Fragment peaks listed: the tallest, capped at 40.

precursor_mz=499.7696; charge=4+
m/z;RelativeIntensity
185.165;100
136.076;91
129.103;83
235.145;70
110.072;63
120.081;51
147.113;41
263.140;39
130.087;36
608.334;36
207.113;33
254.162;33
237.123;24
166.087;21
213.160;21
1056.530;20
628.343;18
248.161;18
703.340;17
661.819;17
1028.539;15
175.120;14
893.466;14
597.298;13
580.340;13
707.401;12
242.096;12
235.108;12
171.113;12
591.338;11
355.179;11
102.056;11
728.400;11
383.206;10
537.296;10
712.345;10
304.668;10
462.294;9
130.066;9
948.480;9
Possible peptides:
* LVPRPWAVEGYHETITK, very high, 99%
PTMs: none | Explained intensity: 58% | Backbone bonds with an ion: 7 of 16 | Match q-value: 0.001 | Organism: Neurospora crassa | Observed mass: 1995.049 Da | Order not shown by the fragments: L1-V2, P3-E9, G10-Y11, T14-I15
Labelled peaks:
102.06  immonium E
110.07  immonium H
129.10  y1-H2O
130.09  y1-NH3
136.08  immonium Y
147.11  y1
171.11  int. AV
185.17  a2
213.16  b2
248.16  y2
254.16  int. PR
355.18  int. PWA
462.29  y4
537.30  int. PRPW
591.34  y5
608.33  int. PRPWA
707.40  int. PRPWAV
728.40  y6
948.48  y8

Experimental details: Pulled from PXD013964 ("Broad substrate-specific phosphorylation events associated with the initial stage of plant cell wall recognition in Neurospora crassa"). The biological source of the sample is Neurospora crassa. Sample conditions: strain: FGSC 2489; genotype: wild type; medium: Vogel's salts, pre-grown on 2% sucrose; treatment: D-xylose; dose: 2 mM; time: 2 minute. The digestion used trypsin. The mass spectrometer used for acquisition was Q Exactive.